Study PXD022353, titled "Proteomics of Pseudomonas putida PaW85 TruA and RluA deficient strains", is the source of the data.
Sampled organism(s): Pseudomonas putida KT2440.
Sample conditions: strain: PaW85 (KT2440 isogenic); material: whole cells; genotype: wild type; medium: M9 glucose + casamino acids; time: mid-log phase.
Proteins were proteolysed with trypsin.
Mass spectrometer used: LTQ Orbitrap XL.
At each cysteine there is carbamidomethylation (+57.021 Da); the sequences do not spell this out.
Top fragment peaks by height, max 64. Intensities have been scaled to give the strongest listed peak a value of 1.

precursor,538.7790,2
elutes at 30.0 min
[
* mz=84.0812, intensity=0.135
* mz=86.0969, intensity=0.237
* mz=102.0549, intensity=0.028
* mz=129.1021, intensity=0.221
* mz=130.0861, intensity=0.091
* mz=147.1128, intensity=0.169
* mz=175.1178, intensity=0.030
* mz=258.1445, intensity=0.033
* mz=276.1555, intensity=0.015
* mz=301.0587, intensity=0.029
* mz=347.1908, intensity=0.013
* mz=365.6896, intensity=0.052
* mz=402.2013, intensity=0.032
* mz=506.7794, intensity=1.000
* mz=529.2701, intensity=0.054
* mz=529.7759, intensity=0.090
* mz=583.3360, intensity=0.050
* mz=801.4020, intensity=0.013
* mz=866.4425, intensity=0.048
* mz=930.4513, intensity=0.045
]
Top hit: IRNAQM(ox)AEK [0.99]
Modifications: oxidation on M6
Elemental formula: C43H77N15O15S
Precursor mass error: -0.9 ppm
Intensity explained: 94%
Cleavages seen: 4 of 8
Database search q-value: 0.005
Protein match: Small ribosomal subunit protein uS8 (rpsH, Q88QM1)
Location: 14-22
Neutral mass: 1075.543 Da
Order not fixed by the main ion series: I1-Q5
Annotation: K-NH3 immonium 84.0812; L/I immonium 86.0969; E immonium 102.0549; y1-H2O 129.1021; y1-NH3 130.0861; y1 147.1128; y2-H2O 258.1445; y2 276.1555; y3 347.1908; b6++ 365.6896; parent-CH4SO++ 506.7794; parent-H2O++ 529.7759; b5 583.3360; b7 801.4020; b8-CH4SO 866.4425; b8 930.4513